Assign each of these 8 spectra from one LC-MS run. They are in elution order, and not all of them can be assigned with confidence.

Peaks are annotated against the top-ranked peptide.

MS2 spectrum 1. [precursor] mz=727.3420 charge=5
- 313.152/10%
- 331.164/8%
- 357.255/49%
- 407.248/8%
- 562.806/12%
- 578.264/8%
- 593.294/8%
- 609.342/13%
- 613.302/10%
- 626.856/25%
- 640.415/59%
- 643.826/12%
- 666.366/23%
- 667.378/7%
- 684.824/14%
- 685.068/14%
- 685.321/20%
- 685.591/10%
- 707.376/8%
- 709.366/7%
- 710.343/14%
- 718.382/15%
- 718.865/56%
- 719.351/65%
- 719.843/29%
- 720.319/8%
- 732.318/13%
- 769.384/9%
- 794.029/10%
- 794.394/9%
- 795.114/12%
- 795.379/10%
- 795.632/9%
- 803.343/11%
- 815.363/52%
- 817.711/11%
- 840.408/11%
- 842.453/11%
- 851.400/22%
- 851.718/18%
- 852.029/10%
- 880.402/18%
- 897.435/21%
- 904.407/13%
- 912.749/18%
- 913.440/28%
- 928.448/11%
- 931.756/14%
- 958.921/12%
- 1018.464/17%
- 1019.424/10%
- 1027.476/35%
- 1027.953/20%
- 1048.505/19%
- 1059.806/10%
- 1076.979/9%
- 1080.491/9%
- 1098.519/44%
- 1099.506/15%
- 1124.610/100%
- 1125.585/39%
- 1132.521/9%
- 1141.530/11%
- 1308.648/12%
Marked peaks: 732.318: y6 | 803.343: y7 +A | 904.407: y8 +T | 1018.464: y9 +N | 578.264: y10^2+ +H | 958.921: y16^2+ | 1076.979: y18^2+ +VH | 794.029: y20^3+ +VQ | 817.711: y21^3+ +A | 851.400: y22^3+ +T | 880.402: y23^3+ +S | 912.749: y24^3+ +P | 931.756: y25^3+ +G | 769.384: b8 | 840.408: b9 +A | 897.435: b10 +G | 593.294: b6-H2O
Best match: C(+57.02)APKPGASAGPSTAVQVHDVC(+57.02)VC(+57.02)QHNTAGPNC(+57.02)ER
P(correct): 0.90
Probably mixed in: SDKPNASDPSVPLK (2+), giving 331.164: b3 | 357.255: y3 | 613.302: b6 | 640.415: y6 | 815.363: b8 | 1098.519: b11 | 1124.610: y11

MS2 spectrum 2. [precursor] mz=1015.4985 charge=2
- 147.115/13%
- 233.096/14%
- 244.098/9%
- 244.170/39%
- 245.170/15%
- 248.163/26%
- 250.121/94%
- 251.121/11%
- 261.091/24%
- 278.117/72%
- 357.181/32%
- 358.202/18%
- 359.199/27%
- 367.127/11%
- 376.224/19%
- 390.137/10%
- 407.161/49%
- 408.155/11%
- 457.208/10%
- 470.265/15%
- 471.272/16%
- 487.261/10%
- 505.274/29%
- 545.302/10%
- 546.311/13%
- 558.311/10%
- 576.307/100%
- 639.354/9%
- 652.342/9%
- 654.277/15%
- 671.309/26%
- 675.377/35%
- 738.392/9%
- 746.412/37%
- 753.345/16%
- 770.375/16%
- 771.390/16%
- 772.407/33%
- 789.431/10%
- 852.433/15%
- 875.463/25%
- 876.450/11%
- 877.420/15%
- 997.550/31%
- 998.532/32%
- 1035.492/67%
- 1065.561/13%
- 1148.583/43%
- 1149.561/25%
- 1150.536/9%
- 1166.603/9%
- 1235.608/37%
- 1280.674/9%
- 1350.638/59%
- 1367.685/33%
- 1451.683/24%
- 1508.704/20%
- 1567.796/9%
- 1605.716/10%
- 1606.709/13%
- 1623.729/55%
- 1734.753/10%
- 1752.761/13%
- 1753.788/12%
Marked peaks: 147.115: y1 +K | 248.163: y2 +T | 1065.561: y10 | 1166.603: y11 +T | 1367.685: y13 +SN | 1567.796: y15 +SI | 359.199: y3-H2O | 1148.583: y11-H2O | 1149.561: y11-NH3 | 1350.638: y13-NH3
Best match: TTMESISNTSTQSLTAETK
P(correct): 0.90

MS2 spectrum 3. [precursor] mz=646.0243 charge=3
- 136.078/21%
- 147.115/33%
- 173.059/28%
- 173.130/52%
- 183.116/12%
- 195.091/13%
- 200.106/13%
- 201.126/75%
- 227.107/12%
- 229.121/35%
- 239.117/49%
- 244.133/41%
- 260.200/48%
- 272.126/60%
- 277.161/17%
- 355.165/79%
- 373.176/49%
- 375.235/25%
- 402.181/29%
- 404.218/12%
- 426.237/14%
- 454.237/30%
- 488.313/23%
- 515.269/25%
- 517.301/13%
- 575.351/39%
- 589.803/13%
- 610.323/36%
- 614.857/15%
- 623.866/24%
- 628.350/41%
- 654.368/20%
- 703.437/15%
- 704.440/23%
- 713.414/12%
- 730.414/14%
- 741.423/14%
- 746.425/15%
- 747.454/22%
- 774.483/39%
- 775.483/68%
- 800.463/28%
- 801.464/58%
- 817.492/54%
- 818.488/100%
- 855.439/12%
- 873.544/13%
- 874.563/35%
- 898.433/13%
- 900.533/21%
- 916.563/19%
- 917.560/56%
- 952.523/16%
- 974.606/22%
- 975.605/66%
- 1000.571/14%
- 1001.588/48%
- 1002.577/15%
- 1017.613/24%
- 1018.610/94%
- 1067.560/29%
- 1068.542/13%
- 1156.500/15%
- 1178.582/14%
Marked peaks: 147.115: y1 +K | 404.218: y4 +GAE | 517.301: y5 +I | 654.368: y6 +H | 952.523: y10 | 1067.560: y11 +D | 239.117: b2 +TH | 402.181: b3 +Y | 515.269: b4 +I | 628.350: b5 +L | 741.423: b6 +I | 1178.582: y12-NH3 | 589.803: y12-NH3^2+ | 136.078: imm(Y)
Best match: THYILIQDGGALHIGAEK
P(correct): 0.99

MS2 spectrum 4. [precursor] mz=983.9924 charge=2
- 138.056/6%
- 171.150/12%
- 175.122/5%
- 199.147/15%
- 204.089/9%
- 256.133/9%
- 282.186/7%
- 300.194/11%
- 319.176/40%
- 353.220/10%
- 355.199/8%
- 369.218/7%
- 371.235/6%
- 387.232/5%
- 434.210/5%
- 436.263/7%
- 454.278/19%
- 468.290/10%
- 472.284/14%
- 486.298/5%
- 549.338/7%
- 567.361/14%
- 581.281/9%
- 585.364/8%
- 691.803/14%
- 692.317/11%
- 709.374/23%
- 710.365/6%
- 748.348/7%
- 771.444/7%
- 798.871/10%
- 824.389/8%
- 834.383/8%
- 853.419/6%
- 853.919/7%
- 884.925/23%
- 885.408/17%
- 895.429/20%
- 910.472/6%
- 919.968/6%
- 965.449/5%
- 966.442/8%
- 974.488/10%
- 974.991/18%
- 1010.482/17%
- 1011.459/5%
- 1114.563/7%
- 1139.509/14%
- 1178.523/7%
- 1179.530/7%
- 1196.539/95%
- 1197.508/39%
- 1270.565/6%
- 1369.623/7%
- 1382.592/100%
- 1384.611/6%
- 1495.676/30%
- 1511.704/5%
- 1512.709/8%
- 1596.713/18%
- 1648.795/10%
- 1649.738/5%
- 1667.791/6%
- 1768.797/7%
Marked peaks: 175.122: y1 +R | 319.176: y3 +GS | 434.210: y4 +D | 581.281: y5 +F | 709.374: y6 +K | 824.389: y7 +D | 895.429: y8 +A | 1139.509: y10 +ED | 1196.539: y11 +G | 1382.592: y12 +W | 691.803: y12^2+ | 1495.676: y13 +L | 748.348: y13^2+ | 1596.713: y14 +T | 798.871: y14^2+ | 1667.791: y15 +A | 834.383: y15^2+ | 1768.797: y16 +T | 884.925: y16^2+ | 199.147: b2 +VV | 300.194: b3 +T | 371.235: b4 +A | 472.284: b5 +T | 585.364: b6 +L | 771.444: b7 +W | 1648.795: b15 | 853.419: b16^2+ +G | 1178.523: y11-H2O | 1649.738: y15-H2O | 282.186: b3-H2O | 353.220: b4-H2O | 454.278: b5-H2O | 567.361: b6-H2O | 171.150: a2 | 974.991: p-H2O^2+ | 853.919: b16^2+ 13C | 1179.530: y11-H2O 13C
Best match: VVTATLWGEDADKFDGSR
P(correct): 0.99

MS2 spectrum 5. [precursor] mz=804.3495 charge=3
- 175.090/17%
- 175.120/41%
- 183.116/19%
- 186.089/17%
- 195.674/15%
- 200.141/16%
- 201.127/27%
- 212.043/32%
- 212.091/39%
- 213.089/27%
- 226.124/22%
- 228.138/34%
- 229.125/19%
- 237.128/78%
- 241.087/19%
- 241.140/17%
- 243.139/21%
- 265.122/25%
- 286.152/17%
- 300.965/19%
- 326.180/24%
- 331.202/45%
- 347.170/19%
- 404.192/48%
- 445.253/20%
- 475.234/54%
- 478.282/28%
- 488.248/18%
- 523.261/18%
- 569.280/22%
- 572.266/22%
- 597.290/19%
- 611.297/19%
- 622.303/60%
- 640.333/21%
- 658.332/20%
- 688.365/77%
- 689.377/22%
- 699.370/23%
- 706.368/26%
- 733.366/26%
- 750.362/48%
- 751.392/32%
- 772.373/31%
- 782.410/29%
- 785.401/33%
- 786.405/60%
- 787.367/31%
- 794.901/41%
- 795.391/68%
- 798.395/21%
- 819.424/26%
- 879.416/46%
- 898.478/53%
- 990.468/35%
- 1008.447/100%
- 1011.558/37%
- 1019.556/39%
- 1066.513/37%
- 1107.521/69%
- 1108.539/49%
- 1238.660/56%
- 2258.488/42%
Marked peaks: 175.120: y1 +R | 347.170: y3 +GD | 404.192: y4 +G | 475.234: y5 +A | 622.303: y6 +F | 750.362: y7 +Q | 879.416: y8 +E | 1008.447: y9 +E | 1107.521: y10 +V | 265.122: b2 +TY | 237.128: a2 | 186.089: AGG internal
Best match: TYMSENAMGSTMVEEQFAGGDR
P(correct): 0.90

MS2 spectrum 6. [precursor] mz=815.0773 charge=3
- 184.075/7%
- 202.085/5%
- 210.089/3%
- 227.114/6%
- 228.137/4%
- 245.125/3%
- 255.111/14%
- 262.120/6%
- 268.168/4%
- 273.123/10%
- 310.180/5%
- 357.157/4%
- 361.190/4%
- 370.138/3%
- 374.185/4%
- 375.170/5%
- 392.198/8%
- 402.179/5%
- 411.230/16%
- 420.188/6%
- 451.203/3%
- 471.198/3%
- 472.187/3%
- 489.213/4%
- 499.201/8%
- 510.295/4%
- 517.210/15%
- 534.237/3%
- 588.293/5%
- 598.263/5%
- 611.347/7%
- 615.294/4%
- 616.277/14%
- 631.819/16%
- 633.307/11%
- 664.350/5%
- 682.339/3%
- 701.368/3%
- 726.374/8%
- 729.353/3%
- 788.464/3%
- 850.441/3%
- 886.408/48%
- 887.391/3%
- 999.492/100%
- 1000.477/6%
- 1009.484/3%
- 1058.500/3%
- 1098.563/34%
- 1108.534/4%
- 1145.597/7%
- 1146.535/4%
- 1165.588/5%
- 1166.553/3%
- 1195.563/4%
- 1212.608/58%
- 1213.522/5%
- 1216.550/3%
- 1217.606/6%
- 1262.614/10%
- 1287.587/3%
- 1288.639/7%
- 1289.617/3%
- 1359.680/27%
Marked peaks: 664.350: y6 | 850.441: y8 +SV | 1108.534: y12 | 1262.614: y14 +PG | 631.819: y14^2+ | 682.339: y15^2+ +T | 245.125: y2-NH3 | 268.168: b3-H2O
Best match: ATLVESSTSGFTPGGGGSSVSMIASR
P(correct): 0.60

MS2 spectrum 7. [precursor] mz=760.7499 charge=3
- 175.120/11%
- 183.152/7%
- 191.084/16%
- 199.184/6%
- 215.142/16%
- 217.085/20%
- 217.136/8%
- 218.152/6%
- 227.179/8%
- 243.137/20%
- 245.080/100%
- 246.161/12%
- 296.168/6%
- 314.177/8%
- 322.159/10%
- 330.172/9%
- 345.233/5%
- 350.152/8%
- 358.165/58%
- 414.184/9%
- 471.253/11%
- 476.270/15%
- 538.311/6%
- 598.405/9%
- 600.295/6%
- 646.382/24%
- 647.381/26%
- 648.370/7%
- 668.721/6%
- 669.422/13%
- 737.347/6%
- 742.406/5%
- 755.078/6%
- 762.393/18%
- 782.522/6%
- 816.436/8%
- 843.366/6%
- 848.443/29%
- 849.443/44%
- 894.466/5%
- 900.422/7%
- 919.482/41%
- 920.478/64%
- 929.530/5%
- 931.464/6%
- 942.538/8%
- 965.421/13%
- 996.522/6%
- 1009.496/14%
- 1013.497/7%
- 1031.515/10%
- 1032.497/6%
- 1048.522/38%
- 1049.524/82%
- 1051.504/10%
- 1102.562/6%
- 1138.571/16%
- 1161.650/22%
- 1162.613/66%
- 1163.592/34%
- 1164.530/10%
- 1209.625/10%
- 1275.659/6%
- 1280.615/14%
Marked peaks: 218.152: y2 +AK | 598.405: y6 | 669.422: y7 +A | 782.522: y8 +I | 942.538: y9 +C(+57.02) | 1102.562: y10 +C(+57.02) | 414.184: b3 +EFH | 996.522: b18^2+ | 1048.522: b10-NH3 | 931.464: b17-NH3^2+ | 755.078: p-NH3^3+
Best match: EFHQAGKPIGLC(+57.02)C(+57.02)IAPVLAAK
P(correct): 0.90

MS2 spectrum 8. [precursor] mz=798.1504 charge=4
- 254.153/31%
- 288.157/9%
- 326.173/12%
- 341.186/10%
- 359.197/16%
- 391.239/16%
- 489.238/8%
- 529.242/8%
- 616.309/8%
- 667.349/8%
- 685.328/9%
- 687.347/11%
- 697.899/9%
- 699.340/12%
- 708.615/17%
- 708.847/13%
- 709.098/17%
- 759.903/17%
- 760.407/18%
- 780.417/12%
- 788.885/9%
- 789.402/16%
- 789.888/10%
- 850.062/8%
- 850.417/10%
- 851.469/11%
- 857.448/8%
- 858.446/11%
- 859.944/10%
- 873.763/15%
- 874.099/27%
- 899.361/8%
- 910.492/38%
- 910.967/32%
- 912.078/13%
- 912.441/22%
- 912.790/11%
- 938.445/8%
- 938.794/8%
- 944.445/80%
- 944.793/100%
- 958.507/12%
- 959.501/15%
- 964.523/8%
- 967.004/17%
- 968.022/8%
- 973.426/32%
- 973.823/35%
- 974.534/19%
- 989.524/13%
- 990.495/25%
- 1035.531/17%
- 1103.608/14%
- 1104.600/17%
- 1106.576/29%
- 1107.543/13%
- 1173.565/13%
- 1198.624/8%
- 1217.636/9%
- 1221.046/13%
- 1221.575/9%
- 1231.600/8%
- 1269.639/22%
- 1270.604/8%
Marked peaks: 391.239: y3 +PFK | 759.903: y14^2+ | 859.944: y16^2+ +AE | 967.004: y18^2+ +IT | 1035.531: y19^2+ +H | 873.763: y24^3+ | 944.445: y26^3+ +PD | 359.197: b4 | 958.507: y18-NH3^2+ | 254.153: b3-H2O | 341.186: b4-H2O | 973.426: b10-H2O | 288.157: SLS internal | 760.407: y14^2+ 13C | 874.099: y24^3+ 13C
Best match: ASLSPDASDFEHITAETPSRPLSSTSNPFK
P(correct): 0.60
Probably mixed in: DPIYFTGLASEPGAR (2+), giving 326.173: b3 | 489.238: b4 | 616.309: y6 | 687.347: y7 | 857.448: y9

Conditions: The sample was taken from Homo sapiens. Sample conditions: strain: HK-2; material: cells; treatment: sodium oxalate. Digested with trypsin. Measured on Q Exactive (HCD).